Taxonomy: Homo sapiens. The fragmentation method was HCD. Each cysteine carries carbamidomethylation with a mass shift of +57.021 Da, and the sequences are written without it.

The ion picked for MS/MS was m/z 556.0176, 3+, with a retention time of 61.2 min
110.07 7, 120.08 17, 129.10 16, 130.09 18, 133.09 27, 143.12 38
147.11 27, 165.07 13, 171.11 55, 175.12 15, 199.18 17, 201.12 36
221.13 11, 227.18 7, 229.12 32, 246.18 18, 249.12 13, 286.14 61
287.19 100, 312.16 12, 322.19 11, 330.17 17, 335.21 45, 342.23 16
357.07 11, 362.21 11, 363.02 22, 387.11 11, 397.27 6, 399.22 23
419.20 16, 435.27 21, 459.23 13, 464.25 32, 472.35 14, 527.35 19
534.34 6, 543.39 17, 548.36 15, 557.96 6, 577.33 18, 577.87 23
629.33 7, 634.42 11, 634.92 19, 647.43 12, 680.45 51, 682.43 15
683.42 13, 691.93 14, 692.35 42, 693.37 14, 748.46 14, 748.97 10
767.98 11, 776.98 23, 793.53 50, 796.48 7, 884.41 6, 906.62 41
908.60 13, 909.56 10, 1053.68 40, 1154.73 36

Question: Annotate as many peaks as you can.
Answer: 147.11: y1 +K, 246.18: y2 +V, 472.35: y4 +LL, 543.39: y5 +A, 680.45: y6 +H, 793.53: y7 +I, 397.27: y7(2+), 906.62: y8 +I, 1053.68: y9 +F, 527.35: y9(2+), 1154.73: y10 +T, 577.87: y10(2+), 634.42: y11(2+) +L, 691.93: y12(2+) +D, 748.46: y13(2+) +L, 776.98: y14(2+) +G, 171.11: b2 +IG, 399.22: b4 +LD, 129.10: y1-H2O, 130.09: y1-NH3, 683.42: y12-NH3(2+), 767.98: y14-H2O(2+), 143.12: a2, 199.18: internal II-CO, 201.12: internal LD-CO, 221.13: internal TF-CO, 227.18: internal II, 229.12: internal LD, 249.12: internal TF, 286.14: internal GLD, 312.16: internal DLT-H2O, 322.19: internal IHA, 330.17: internal DLT, 362.21: internal LTF, 435.27: internal IIHA, 110.07: immonium H, 120.08: immonium F

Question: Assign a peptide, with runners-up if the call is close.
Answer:
1. IGLDLTFIIHALLVK | firm, 99%

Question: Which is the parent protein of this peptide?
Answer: Exocyst complex component 8 (EXOC8, Q8IYI6), residues 535 to 549.

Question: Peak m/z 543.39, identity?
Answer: m/z 543.39 is identified as y5, representing the last 5 residues (ALLVK), charge 1+.

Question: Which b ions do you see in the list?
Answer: b2 and b4.